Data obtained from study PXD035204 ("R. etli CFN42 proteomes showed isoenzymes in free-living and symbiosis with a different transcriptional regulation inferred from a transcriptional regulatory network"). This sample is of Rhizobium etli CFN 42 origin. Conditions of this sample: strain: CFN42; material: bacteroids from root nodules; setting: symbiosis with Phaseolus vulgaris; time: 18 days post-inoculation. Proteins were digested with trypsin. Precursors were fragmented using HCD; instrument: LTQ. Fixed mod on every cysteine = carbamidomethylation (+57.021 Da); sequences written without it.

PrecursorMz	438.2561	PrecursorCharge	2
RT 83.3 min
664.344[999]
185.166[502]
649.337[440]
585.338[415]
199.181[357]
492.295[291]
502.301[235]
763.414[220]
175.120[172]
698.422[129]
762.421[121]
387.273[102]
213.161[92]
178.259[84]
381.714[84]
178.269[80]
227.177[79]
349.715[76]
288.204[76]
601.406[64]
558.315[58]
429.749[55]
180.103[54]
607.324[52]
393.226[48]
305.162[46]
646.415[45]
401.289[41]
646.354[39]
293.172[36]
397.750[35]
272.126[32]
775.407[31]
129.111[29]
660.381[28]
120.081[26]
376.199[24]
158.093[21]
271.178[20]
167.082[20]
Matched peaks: {"649.337": "y5", "585.338": "y5-CH4SO", "199.181": "a2", "502.301": "y4", "175.120": "y1", "698.422": "y6-CH4SO", "762.421": "y6", "387.273": "y3", "381.714": "y6²⁺", "227.177": "b2", "349.715": "y6-CH4SO²⁺", "288.204": "y2", "158.093": "y1-NH3", "271.178": "y2-NH3"}
Peptide call: LLM[Oxidation]DVIR
Posterior probability: 99%
Alternatives: n/a
Modified residues: oxidation on M3
Intensity explained: 43%
Protein match: Glucose-6-phosphate 1-dehydrogenase (zwf1, Q2KCB6)
Position in protein: 424-430
Species: Rhizobium etli